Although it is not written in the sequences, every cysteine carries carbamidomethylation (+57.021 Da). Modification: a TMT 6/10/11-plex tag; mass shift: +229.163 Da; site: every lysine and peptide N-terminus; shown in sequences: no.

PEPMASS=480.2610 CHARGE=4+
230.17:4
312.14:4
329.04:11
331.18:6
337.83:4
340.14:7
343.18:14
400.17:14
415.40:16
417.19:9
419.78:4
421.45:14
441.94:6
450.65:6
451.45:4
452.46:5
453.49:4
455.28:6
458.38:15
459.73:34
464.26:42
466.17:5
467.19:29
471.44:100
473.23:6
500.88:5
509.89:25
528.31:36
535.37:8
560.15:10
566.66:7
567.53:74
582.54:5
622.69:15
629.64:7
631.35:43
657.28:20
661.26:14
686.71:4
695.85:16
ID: IGQEQDKTTM(ox)HR
How sure: near certain
Competing matches: none in contention
Molecular formula: C74[13C]8H138N22[15N]2O26S | Error: +0.3 ppm | Explained intensity: 52% | Cleavages seen: 10 of 11 | Protein's organism: Saccharomyces cerevisiae | Precursor neutral mass: 1917.015 Da | Residues whose order the peaks leave open: H11-R12
Peak identities:
  567.53 y7++
  631.35 y8++
  464.26 y9+++
  528.31 b3
  509.89 y6++
  657.28 b4
  695.85 y9++
  661.26 y5
  343.18 b1
  421.45 y8+++
  400.17 b2
  560.15 y4
  450.65 b6++
  331.18 y5++
  312.14 y2
  230.17 y3++

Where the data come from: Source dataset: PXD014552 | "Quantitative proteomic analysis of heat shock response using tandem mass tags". The sample was sourced from Saccharomyces cerevisiae. MS2 resolution: low (0.5 m/z tolerance).